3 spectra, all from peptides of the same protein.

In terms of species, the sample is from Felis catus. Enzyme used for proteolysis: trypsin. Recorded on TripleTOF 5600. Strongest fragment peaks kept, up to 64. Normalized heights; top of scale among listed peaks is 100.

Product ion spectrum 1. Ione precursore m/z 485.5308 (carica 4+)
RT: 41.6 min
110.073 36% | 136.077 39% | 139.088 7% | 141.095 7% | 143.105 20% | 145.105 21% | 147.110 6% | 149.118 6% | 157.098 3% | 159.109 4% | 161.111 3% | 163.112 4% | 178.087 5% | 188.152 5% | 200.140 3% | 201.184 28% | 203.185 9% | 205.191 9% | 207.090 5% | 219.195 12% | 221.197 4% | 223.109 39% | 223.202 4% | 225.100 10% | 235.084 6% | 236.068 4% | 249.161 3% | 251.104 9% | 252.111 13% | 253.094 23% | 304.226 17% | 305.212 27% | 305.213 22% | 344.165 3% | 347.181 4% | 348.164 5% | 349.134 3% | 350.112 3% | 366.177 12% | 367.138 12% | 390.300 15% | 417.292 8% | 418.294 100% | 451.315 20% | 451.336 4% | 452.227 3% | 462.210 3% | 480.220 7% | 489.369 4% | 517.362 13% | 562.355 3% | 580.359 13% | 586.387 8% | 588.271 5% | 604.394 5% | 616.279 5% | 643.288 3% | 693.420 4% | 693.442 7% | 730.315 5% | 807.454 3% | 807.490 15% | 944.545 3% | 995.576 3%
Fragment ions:
b1: 418.29
imm. Y: 136.08
imm. H: 110.07
cleaved tag: 305.21
y1: 451.32
y4: 807.49
a1: 390.30
b2: 517.36
y2: 580.36
internal LDH: 366.18
b3-H2O: 586.39
internal LDHN: 480.22
y3: 693.44
b3: 604.39
a2: 489.37
b6: 995.58
y5: 944.55
First choice: (+304.21)-LVSYLDHNLEK(+304.21), 99%

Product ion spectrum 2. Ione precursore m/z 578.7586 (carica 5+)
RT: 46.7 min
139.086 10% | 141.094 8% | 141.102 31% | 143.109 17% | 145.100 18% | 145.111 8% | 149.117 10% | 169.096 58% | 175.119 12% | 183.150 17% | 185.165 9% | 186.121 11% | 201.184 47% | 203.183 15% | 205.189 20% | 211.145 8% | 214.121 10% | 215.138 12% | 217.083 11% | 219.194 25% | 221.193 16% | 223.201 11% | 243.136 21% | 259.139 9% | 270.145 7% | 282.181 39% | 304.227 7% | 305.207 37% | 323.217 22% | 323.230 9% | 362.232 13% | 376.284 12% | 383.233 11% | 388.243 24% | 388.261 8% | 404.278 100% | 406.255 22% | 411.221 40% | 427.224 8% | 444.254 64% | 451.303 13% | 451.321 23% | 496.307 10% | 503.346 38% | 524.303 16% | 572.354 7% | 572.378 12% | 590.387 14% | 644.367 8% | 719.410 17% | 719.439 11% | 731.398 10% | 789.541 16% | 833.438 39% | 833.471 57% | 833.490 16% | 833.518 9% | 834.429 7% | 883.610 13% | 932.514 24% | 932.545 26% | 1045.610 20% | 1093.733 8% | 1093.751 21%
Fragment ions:
b1: 404.28
b5: 833.47
internal PALE: 411.22
internal IPA: 282.18
b2: 503.35
b6: 932.55
y1: 451.32
y4: 1093.75
b7: 1045.61
b4: 719.41
internal PALEL: 524.30
b3: 590.39
y2: 883.61
b3-H2O: 572.38
a1: 376.28
First choice: (+304.21)-VVSENVIPALELVEPIK(+304.21)K(+304.21), 99%

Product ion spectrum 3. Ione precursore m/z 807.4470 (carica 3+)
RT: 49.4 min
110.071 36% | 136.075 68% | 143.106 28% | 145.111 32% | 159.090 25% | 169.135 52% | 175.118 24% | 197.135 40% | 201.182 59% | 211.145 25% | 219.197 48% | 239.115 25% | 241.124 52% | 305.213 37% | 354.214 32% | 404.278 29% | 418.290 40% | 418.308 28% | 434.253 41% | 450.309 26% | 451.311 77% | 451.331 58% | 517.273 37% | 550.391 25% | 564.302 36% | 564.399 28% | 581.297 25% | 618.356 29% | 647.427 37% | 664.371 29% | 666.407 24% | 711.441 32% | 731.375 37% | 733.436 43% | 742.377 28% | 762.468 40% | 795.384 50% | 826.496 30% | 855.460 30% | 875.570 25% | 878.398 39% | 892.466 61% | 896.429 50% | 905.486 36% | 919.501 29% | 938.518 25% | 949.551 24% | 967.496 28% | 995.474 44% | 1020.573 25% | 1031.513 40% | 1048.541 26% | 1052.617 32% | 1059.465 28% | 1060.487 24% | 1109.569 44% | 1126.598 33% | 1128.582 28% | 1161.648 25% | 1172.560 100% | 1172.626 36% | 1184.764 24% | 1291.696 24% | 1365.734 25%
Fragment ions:
b7: 1172.56
y1: 451.31
imm. Y: 136.08
b4: 795.38
b5: 896.43
b1: 434.25
cleaved tag: 305.21
y3: 711.44
y6: 1052.62
y2: 564.40
b2: 581.30
First choice: (+304.21)-EM(+15.99)VDTYLPVILDM(+15.99)IK(+304.21), 99%

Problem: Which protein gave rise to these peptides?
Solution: Prosaposin (PSAP, A0ABI7YHN0).

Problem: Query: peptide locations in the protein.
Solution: EMVDTYLPVILDMIK (155-169), VVSENVIPALELVEPIKK (334-351), LVSYLDHNLEK (462-472).

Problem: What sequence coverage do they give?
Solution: 8%, that is 44 of 571 residues.